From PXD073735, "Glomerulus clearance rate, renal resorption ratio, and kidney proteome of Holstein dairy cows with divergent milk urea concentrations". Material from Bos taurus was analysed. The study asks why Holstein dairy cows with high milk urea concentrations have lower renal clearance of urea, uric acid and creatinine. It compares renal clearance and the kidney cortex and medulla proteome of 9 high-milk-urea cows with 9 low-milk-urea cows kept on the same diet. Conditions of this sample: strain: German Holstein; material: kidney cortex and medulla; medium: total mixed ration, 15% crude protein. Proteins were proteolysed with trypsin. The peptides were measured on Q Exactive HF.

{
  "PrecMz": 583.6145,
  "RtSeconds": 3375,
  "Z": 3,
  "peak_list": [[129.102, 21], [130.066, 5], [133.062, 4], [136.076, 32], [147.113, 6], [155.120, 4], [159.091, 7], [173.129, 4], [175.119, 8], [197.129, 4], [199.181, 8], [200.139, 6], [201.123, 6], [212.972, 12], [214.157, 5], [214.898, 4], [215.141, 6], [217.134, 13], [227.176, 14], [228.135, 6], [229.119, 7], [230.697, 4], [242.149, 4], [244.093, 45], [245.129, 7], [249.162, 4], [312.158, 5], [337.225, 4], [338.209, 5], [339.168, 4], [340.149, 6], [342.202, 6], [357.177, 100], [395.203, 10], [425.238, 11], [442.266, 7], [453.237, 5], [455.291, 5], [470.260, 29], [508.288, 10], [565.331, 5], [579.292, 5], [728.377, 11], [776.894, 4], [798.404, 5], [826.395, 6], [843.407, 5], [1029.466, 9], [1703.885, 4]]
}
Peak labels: y(1) +R (175.119), y(3) +YG (395.203), y(4) +I (508.288), y(6) +GY (728.377), y(7) +D (843.407), y(9) +DA (1029.466), y(10)(2+) +K (579.292), y(14)(2+) (826.395), b(2) +PF (245.129), a(2) (217.134), int. ADG (244.093), Y immonium (136.076)
Top candidate: PFEAFKDADGYIYGR, probability 99%
Mods: none; Formula: C82H113N19O24; Bonds covered: 9 of 14; Protein: N-acyl-aliphatic-L-amino acid amidohydrolase (ACY1, F1MR63); Protein positions: 112-126; Species: Bos taurus; Precursor neutral mass: 1747.822 Da; Cleavage: one end was not made by the enzyme